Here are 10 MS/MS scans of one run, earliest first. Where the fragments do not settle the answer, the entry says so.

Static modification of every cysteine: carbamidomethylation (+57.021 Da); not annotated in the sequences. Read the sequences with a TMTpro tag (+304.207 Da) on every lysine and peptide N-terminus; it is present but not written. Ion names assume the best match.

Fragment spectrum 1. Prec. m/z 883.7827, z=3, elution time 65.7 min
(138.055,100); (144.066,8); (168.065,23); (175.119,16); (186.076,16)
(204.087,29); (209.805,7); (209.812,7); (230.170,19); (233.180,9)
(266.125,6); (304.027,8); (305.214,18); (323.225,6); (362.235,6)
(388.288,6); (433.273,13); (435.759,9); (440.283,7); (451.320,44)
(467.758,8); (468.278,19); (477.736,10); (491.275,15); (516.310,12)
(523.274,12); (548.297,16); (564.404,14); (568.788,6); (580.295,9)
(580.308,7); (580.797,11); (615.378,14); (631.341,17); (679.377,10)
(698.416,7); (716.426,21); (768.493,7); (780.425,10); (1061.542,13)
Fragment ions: y1 (451.320), y2 (564.404), y4 (768.493), b1 (362.235), b2 (433.273), b3 (580.308), b4 (679.377), b5 (780.425), b7^2 (523.274), b8^2 (580.295), b3-CH4SO (516.310), b4-CH4SO (615.378), b5-CH4SO (716.426), cleaved tag (305.214), b8^2 M+1 (580.797)
Possible peptides:
#1 GAM[Oxidation]VTHQNIMNDCSGFIK selected as M+2, 0.98
Intensity explained: 35%
Bond coverage: 10 of 17
Protein's organism: Rattus norvegicus
Precursor neutral mass: 2648.326 Da (M+2 peak)

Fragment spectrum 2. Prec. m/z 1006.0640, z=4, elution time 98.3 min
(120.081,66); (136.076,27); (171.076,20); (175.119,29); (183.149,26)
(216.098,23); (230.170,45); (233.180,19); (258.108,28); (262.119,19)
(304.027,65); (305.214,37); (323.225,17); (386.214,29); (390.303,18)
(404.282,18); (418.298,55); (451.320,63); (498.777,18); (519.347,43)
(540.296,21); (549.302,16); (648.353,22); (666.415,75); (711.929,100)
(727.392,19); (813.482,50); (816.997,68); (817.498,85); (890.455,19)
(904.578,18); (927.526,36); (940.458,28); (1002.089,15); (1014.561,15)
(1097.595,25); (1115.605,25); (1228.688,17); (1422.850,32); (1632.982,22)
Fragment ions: y1 (451.320), y6 (904.578), y11 (1422.850), y11^2 (711.929), y13 (1632.982), y13^2 (816.997), y17^2 (1002.089), b1 (418.298), b2 (519.347), b3 (666.415), b4 (813.482), b5 (927.526), b6 (1014.561), b7 (1115.605), b8 (1228.688), b7-H2O (1097.595), a1 (390.303), internal-NT (216.098), internal-GEA (258.108), internal-FN (262.119), imm(F) (120.081), cleaved tag (305.214), y13^2 M+1 (817.498)
Possible peptides:
#1 LTFFNSTLNTSGLSTQGEALPIPGAHRPGVVTK selected as M+2, 0.90
Intensity explained: 68%
Bond coverage: 13 of 32
Precursor neutral mass: 4020.227 Da (M+2 peak)

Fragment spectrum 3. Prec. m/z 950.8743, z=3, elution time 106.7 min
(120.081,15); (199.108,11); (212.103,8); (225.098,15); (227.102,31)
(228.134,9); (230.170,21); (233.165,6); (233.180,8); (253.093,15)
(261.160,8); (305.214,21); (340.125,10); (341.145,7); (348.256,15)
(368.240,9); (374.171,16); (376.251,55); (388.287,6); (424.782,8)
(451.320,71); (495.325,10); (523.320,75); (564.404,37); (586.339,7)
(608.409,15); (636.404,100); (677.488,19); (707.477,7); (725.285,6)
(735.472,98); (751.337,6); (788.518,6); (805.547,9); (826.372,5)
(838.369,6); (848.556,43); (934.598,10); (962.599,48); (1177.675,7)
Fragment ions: y1 (451.320), y2 (564.404), y3 (677.488), y4 (805.547), y5 (934.598), y7 (1177.675), b1 (376.251), b2 (523.320), b3 (636.404), b4 (735.472), b5 (848.556), b6 (962.599), y4-NH3 (788.518), a1 (348.256), a2 (495.325), a3 (608.409), a4 (707.477), internal-PE-CO (199.108), internal-NP (212.103), internal-SH (225.098), internal-PE (227.102), internal-LN (228.134), internal-FI-CO (233.165), internal-HD (253.093), internal-FI (261.160), internal-SHD (340.125), internal-NPE (341.145), internal-PEF (374.171), imm(F) (120.081), cleaved tag (305.214)
Possible peptides:
#1 AFIVLNPEFLSHDQEQLIK selected as M+1, 0.99
Intensity explained: 91%
Bond coverage: 12 of 18
Protein's organism: Rattus norvegicus
Precursor neutral mass: 2849.601 Da (M+1 peak)

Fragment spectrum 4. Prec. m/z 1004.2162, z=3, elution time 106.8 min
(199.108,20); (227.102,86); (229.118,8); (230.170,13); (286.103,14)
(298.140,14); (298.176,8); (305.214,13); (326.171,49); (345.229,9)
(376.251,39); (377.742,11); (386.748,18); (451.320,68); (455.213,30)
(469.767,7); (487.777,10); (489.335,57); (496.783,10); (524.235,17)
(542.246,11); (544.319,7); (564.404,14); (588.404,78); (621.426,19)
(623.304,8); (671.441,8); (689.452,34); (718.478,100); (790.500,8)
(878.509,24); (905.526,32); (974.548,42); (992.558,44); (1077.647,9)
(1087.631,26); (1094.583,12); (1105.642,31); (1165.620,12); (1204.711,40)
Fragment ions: y1 (451.320), y2 (564.404), y3 (621.426), y4 (718.478), y5 (878.509), y7 (1094.583), y8 (1165.620), b1 (376.251), b2 (489.335), b3 (588.404), b4 (689.452), b5 (790.500), b6 (905.526), b7 (992.558), b8 (1105.642), b9 (1204.711), b4-H2O (671.441), b7-H2O (974.548), b8-H2O (1087.631), a8 (1077.647), internal-PE-CO (199.108), internal-PE (227.102), internal-EV (229.118), internal-VPE (326.171), internal-PEVE (455.213), internal-PEVES (542.246), cleaved tag (305.214)
Possible peptides:
#1 AIVTTDSLVPEVESVASECPGLK selected as M+1, 0.99
Intensity explained: 86%
Bond coverage: 16 of 22
Precursor neutral mass: 3009.627 Da (M+1 peak)

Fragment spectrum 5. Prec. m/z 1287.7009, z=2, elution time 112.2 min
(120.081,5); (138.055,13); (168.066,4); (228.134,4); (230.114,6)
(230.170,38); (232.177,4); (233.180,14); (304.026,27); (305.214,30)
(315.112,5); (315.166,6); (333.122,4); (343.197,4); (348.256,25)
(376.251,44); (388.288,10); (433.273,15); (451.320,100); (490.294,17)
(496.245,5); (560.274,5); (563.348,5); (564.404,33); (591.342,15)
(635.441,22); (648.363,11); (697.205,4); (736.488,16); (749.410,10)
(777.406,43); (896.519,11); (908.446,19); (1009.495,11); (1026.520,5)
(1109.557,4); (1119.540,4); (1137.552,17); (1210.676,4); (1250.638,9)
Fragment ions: y1 (451.320), y2 (564.404), y3 (635.441), y4 (736.488), y5 (896.519), y8 (1210.676), b1 (376.251), b2 (433.273), b3 (490.294), b4 (591.342), b5 (648.363), b6 (777.406), b7 (908.446), b8 (1009.495), b9 (1137.552), b10 (1250.638), b9-H2O (1119.540), a1 (348.256), a4 (563.348), a6 (749.410), a9 (1109.557), internal-LN (228.134), internal-TQ (230.114), internal-CTA-H2O (315.112), internal-LNS (315.166), internal-CTA (333.122), internal-TQL (343.197), cleaved tag (305.214)
Possible peptides:
#1 AGGTGEMTQLLNSLCTAIK selected as M+1, 0.99
Intensity explained: 79%
Bond coverage: 16 of 18
Protein's organism: Rattus norvegicus
Precursor neutral mass: 2573.387 Da (M+1 peak)

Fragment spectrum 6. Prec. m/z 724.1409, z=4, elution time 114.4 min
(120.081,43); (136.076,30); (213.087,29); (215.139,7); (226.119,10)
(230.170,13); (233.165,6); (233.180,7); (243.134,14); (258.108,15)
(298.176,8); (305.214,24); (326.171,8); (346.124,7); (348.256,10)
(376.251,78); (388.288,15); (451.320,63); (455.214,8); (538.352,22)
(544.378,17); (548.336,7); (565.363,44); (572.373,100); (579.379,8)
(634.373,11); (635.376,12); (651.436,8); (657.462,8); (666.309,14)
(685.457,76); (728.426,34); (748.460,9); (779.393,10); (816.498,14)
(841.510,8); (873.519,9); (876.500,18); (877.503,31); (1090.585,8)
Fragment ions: y1 (451.320), y2 (565.363), y3 (728.426), y4 (841.510), b1 (376.251), b3 (572.373), b4 (685.457), b5 (816.498), b6 (873.519), y2-NH3 (548.336), a1 (348.256), a3 (544.378), a4 (657.462), internal-LE-CO (215.139), internal-LE (243.134), internal-QE (258.108), internal-TED (346.124), imm(F) (120.081), imm(Y) (136.076), cleaved tag (305.214)
Possible peptides:
#1 APVIMGSTEDVQEFLEIYNK selected as M+2, 0.90
Intensity explained: 70%
Bond coverage: 9 of 19
Protein's organism: Rattus norvegicus
Precursor neutral mass: 2892.534 Da (M+2 peak)

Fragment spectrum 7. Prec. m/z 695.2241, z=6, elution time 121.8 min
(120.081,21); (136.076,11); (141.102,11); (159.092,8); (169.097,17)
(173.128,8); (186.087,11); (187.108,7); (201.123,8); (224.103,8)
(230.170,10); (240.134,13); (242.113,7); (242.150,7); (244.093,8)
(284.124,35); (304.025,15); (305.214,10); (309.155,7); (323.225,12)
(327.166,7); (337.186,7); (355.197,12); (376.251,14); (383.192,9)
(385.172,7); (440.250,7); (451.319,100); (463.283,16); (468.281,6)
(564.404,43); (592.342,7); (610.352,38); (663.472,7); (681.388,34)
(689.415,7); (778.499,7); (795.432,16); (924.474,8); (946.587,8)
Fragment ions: y1 (451.319), y2 (564.404), y3 (663.472), y4 (778.499), y6 (946.587), b1 (376.251), b2 (463.283), b3 (610.352), b4 (681.388), b5 (795.432), b6 (924.474), b3-H2O (592.342), internal-PA-CO (141.102), internal-PA (169.097), internal-SL-CO (173.128), internal-AN (186.087), internal-VS (187.108), internal-SL (201.123), internal-SPG-H2O (224.103), internal-PAA (240.134), internal-SPG (242.113), internal-LAG (242.150), internal-NE (244.093), internal-PAD (284.124), internal-PAAS (327.166), internal-PGSL (355.197), internal-PADV (383.192), internal-TPAD (385.172), internal-PAASL (440.250), internal-PGSLL (468.281), imm(F) (120.081), cleaved tag (305.214)
Possible peptides:
#1 ASFANEDGQVSPGSLLLAGAIAGM[Oxidation]PAASLVTPADVIK selected as M+3, 0.85
#2 none of these, 0.15
Intensity explained: 87%
Bond coverage: 11 of 36
Protein's organism: Rattus norvegicus
Precursor neutral mass: 4165.301 Da (M+3 peak)

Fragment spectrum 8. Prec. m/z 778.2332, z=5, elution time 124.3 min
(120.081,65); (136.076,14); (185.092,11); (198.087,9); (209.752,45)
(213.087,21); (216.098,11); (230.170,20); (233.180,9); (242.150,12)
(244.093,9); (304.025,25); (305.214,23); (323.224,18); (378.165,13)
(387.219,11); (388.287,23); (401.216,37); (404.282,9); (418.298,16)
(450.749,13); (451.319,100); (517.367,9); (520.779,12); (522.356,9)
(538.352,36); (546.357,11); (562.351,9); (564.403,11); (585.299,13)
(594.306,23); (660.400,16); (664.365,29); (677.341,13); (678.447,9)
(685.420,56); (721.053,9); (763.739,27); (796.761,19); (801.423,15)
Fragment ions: y1 (451.319), y2 (538.352), y3 (685.420), b1 (418.298), b3 (664.365), b4 (801.423), b4^2 (401.216), b5^2 (450.749), b8^2 (594.306), b14^3 (721.053), b15^3 (763.739), b16^3 (796.761), b7-H2O^2 (520.779), b8-H2O^2 (585.299), b10-H2O^2 (677.341), internal-PS (185.092), internal-NT-H2O (198.087), internal-NT (216.098), internal-IQ (242.150), internal-DQ (244.093), internal-KE (562.351), imm(F) (120.081), cleaved tag (305.214)
Possible peptides:
#1 LMDHVGTEPSIKEDQVIQLMNTIFSK selected as M+1, 0.90
Intensity explained: 68%
Bond coverage: 11 of 25
Protein's organism: Rattus norvegicus
Precursor neutral mass: 3886.130 Da (M+1 peak)

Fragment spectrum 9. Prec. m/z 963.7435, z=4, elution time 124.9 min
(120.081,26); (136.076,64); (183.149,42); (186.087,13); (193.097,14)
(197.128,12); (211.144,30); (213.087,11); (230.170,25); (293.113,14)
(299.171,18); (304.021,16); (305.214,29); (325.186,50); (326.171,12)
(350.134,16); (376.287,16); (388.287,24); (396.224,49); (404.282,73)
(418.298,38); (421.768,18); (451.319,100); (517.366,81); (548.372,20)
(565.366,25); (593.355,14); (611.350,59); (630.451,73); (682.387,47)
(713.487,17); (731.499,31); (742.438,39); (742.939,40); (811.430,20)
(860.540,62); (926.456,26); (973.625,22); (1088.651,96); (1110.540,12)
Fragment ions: y1 (451.319), y2 (611.350), y3 (682.387), y4 (811.430), y5 (926.456), b1 (404.282), b2 (517.366), b3 (630.451), b4 (731.499), b5 (860.540), b6 (973.625), b7 (1088.651), y7-CH4SO (1110.540), b4-H2O (713.487), a1 (376.287), internal-PI-CO (183.149), internal-NA (186.087), internal-PI (211.144), internal-DP (213.087), internal-YE (293.113), internal-INA (299.171), internal-PIN (325.186), internal-IDP (326.171), internal-EGY (350.134), internal-PINA (396.224), imm(Y) (136.076), cleaved tag (305.214)
Possible peptides:
#1 VIITEIDPINALQAAMEGYEVTTM[Oxidation]DEACK selected as M+2, 0.55
#2 VIITEIDPINALQAAM[Oxidation]EGYEVTTMDEACK selected as M+2, 0.35
Protein's organism: Rattus norvegicus
Precursor neutral mass: 3850.945 Da (M+2 peak)

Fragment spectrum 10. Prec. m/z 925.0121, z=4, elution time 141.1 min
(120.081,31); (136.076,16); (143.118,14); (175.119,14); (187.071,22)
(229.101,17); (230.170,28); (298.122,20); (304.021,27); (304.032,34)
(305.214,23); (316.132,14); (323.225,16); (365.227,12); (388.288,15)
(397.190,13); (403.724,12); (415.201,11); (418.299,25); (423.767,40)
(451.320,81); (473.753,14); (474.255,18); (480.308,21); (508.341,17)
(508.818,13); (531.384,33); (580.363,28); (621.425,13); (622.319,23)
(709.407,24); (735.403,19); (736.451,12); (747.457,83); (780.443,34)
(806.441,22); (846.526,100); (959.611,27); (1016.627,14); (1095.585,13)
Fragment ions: y1 (451.320), y2 (580.363), y3 (709.407), y4 (780.443), y7 (1095.585), b1 (418.299), b2 (531.384), b4 (747.457), b5 (846.526), b6 (959.611), b7 (1016.627), internal-GE (187.071), internal-PM (229.101), internal-PMS-H2O (298.122), internal-PMS (316.132), internal-PMSV (415.201), cleaved tag (305.214)
Possible peptides:
#1 LISEVIGESLGIPMSVLMGANIASEVAEEK selected as M+2, 0.90
Intensity explained: 56%
Bond coverage: 11 of 29
Protein's organism: Rattus norvegicus
Precursor neutral mass: 3696.019 Da (M+2 peak)

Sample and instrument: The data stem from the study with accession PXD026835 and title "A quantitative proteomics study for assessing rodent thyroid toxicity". The biological material was derived from Rattus norvegicus. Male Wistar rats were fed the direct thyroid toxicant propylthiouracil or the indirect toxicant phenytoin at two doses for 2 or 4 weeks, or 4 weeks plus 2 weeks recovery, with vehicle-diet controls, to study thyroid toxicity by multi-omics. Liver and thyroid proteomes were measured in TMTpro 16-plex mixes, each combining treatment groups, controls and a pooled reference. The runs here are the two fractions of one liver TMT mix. Experimental condition: strain: Wistar (RjHan:WI), male; material: liver; fraction: 2. The protease here was trypsin. Setup: Q Exactive HF, HCD.